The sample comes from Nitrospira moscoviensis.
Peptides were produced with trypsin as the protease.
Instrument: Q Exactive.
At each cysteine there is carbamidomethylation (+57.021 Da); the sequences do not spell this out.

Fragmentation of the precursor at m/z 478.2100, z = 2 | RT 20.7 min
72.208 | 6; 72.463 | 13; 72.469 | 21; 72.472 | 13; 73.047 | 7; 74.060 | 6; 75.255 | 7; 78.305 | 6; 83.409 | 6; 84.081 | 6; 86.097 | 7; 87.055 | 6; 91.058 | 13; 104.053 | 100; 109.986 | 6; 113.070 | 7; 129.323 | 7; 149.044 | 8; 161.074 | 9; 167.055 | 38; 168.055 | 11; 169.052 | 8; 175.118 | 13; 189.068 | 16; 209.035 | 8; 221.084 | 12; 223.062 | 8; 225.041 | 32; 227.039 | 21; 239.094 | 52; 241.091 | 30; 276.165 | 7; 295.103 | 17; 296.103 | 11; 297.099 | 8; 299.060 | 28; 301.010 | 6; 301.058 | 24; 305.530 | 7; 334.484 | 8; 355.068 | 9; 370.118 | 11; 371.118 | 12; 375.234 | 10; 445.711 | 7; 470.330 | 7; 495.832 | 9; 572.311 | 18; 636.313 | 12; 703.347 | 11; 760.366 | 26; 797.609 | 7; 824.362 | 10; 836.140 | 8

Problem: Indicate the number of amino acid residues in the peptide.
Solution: 8 residues long.

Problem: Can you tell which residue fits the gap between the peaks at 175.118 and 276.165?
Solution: The gap equals 101.047 and corresponds to threonine (T), which has a residue mass of 101.048.

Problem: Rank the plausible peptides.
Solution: MGMNM(ox)VTR, 0.95

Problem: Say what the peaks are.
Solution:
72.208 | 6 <?>; 72.463 | 13 <?>; 72.469 | 21 <?>; 72.472 | 13 <?>; 73.047 | 7 <?>; 74.060 | 6 <Imm-T>; 75.255 | 7 <?>; 78.305 | 6 <?>; 83.409 | 6 <?>; 84.081 | 6 <?>; 86.097 | 7 <?>; 87.055 | 6 <Imm-N>; 91.058 | 13 <?>; 104.053 | 100 <Imm-M>; 109.986 | 6 <?>; 113.070 | 7 <?>; 129.323 | 7 <?>; 149.044 | 8 <?>; 161.074 | 9 <a2>; 167.055 | 38 <?>; 168.055 | 11 <?>; 169.052 | 8 <?>; 175.118 | 13 <y1>; 189.068 | 16 <b2>; 209.035 | 8 <?>; 221.084 | 12 <?>; 223.062 | 8 <?>; 225.041 | 32 <?>; 227.039 | 21 <?>; 239.094 | 52 <?>; 241.091 | 30 <?>; 276.165 | 7 <y2>; 295.103 | 17 <?>; 296.103 | 11 <?>; 297.099 | 8 <?>; 299.060 | 28 <?>; 301.010 | 6 <?>; 301.058 | 24 <?>; 305.530 | 7 <?>; 334.484 | 8 <?>; 355.068 | 9 <?>; 370.118 | 11 <?>; 371.118 | 12 <?>; 375.234 | 10 <y3>; 445.711 | 7 <?>; 470.330 | 7 <?>; 495.832 | 9 <?>; 572.311 | 18 <y5-CH4SO>; 636.313 | 12 <y5>; 703.347 | 11 <y6-CH4SO>; 760.366 | 26 <?>; 797.609 | 7 <?>; 824.362 | 10 <y7>; 836.140 | 8 <?>

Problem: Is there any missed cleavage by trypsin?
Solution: Zero missed sites.